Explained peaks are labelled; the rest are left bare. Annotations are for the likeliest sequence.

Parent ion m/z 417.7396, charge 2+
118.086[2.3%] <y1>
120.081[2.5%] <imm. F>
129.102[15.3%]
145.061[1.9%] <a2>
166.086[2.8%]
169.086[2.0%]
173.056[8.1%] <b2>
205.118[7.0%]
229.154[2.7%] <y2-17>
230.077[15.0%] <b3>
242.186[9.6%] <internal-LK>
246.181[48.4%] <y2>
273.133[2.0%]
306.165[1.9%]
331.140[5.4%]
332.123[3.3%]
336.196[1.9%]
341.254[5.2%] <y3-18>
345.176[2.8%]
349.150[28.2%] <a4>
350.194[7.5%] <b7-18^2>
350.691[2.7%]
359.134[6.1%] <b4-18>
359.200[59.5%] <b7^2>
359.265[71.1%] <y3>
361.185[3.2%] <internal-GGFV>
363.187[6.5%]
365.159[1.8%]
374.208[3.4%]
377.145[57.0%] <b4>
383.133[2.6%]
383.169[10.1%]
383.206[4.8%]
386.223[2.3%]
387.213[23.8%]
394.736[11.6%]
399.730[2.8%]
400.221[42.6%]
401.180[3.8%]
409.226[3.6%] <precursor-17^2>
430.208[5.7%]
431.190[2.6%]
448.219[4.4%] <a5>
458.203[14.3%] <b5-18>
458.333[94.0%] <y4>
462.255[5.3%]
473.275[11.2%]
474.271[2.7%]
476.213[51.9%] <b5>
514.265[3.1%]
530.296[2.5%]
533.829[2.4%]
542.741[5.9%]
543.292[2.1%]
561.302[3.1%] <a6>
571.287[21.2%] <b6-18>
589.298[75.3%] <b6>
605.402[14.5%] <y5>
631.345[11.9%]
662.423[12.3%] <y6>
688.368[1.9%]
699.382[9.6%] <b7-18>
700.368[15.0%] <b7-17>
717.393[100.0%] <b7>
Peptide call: DGGFVLKV (99%)
Elemental formula: C39H63N9O11 | Share of listed intensity explained: 77% | Organism: Homo sapiens | Neutral mass: 833.465 Da

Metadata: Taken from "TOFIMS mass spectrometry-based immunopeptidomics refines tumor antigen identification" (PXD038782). Sample species: Homo sapiens. Sample conditions: extract: HLA ligand immunoaffinity purification; method: Orbitrap Fusion Lumos DDA. Note that the peptides were measured with no protease digestion. Fragment ions were generated by CID.